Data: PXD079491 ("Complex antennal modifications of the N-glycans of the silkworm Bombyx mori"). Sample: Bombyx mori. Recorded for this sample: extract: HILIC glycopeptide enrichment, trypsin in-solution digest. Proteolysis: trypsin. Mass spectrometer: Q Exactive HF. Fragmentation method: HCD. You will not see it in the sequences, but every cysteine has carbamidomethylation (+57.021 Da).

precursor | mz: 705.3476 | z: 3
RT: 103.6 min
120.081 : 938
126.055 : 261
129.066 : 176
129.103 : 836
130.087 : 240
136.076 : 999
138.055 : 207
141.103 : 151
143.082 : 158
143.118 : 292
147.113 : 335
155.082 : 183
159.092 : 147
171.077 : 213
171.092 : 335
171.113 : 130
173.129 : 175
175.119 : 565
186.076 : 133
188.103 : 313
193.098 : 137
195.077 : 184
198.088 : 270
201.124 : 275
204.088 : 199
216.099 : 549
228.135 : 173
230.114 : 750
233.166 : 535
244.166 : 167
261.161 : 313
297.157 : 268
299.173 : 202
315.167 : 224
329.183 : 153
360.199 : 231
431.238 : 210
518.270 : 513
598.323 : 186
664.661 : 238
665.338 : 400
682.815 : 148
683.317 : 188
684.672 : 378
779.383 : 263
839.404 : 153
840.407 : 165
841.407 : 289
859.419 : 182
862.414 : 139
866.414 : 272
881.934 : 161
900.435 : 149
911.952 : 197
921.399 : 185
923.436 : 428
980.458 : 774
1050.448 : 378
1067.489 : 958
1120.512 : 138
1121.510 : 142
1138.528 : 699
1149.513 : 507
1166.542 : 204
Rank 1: NTVTSLSSSVASGGSNFSAGQR (very strong)
Modifications: none
Formula: C85H140N28O35
Theoretical neutral mass: 2113.0036 Da
Precursor error: +8.2 ppm
Bonds covered: 13 of 21
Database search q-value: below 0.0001
Source protein: Multidrug resistance-associated protein 4-like (A0A8R2DLJ9)
Location: 1216-1237
Taxon: Bombyx mori
Observed mass: 2113.021 Da
Order not fixed by the main ion series: N1-T2, T4-V10, G20-Q21
Interpreted peaks:
1067.489	y(11)
120.081	imm F
980.458	y(10)
1138.528	y(12)
175.119	y(1)
216.099	b(2)
518.270	y(5)
923.436	y(9)
665.338	y(6)
188.103	a(2)
143.118	VA-CO internal
201.124	TV internal
866.414	y(8)
198.088	b(2)-H2O
297.157	b(3)-H2O
779.383	y(7)
360.199	y(3)
315.167	b(3)
431.238	y(4)
598.323	b(6)-H2O
859.419	b(9)-H2O
129.066	AG internal
173.129	TV-CO internal
900.435	y(19)^2
1121.510	y(12)-NH3
1120.512	y(12)-H2O
171.113	VA internal